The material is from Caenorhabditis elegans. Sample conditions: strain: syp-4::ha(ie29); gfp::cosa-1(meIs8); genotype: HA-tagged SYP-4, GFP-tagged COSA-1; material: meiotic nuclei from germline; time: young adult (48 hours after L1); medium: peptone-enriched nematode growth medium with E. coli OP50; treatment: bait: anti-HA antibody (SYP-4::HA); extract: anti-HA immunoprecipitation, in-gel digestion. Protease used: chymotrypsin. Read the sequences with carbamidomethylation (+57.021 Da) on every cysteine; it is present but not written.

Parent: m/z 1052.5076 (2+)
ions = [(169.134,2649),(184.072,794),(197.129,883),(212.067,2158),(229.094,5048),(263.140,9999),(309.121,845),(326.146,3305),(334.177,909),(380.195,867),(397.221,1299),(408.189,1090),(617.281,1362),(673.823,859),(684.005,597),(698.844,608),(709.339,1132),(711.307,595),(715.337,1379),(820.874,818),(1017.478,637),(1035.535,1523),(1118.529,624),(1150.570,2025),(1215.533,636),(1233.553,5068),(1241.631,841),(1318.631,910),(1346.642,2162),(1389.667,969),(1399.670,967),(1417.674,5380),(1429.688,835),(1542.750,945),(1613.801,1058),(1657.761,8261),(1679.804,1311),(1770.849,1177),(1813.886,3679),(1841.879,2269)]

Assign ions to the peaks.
[(263.140, "y2 +PF"), (334.177, "y3 +A"), (1679.804, "y15"), (229.094, "b2 +NN"), (326.146, "b3 +P"), (1035.535, "b9"), (1150.570, "b10 +D"), (1657.761, "b15"), (1770.849, "b16 +L"), (1841.879, "b17 +A"), (212.067, "b2-NH3"), (309.121, "b3-NH3"), (408.189, "b4-NH3"), (820.874, "b15-NH3²⁺"), (1813.886, "a17"), (169.134, "int(PV-CO)"), (197.129, "int(PV)")]

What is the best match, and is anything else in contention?
NNPVPKRNDDSGFTDLAPF
Probability: 0.99

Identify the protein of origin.
MOSC domain-containing protein (CELE_F22B8.7, O45394), residues 191 to 209.

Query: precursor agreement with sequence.
-0.7 ppm, based on a calculated m/z of 1052.5083.

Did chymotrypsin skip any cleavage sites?
Missed sites: 2, after F13 and L16.